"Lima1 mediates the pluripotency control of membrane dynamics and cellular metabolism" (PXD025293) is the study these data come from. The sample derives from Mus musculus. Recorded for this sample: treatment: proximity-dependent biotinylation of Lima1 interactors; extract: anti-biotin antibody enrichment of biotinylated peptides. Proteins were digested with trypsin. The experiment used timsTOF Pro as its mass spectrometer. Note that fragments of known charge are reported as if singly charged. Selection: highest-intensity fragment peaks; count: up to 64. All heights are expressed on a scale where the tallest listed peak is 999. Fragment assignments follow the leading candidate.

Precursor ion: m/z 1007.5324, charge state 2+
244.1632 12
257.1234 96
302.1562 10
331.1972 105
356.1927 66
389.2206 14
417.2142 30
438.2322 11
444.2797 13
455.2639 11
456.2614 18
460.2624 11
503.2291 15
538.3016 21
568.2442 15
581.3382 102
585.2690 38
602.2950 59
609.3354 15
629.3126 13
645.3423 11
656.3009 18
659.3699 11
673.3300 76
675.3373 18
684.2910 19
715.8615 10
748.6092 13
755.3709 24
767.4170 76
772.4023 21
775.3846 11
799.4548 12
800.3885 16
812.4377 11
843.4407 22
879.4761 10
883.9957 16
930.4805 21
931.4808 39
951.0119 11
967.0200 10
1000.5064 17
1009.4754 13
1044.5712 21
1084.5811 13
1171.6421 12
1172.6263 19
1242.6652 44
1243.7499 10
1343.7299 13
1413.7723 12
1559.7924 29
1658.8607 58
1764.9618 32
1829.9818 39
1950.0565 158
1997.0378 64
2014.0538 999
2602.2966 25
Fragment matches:
244.1632: y2
257.1234: b3
331.1972: y3
356.1927: b4
417.2142: int(AVVM(+15.99))
438.2322: b5-NH3
444.2797: y4
455.2639: b5
581.3382: y5
585.2690: b6-NH3
602.2950: b6
609.3354: b7-CH4SO
656.3009: b7-NH3
673.3300: b7
755.3709: b8-NH3
767.4170: y6
772.4023: b8
843.4407: b9
879.4761: y15++
930.4805: y7
1084.5811: b11
1171.6421: y9
1242.6652: y10
1559.7924: y13
1658.8607: y14
2014.0538: p
Leading candidate: NAAVVM(+15.99)AVAQLYWHISPK - 0.99
Calculated monoisotopic mass: 2013.0506 Da
Precursor error: -0.2 ppm
Explained intensity: 73%
Backbone bonds with an ion: 13 of 17
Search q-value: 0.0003
Protein: AP-3 complex subunit beta-1 (Ap3b1, Q9Z1T1)
Position in protein: 313-330
Species: Mus musculus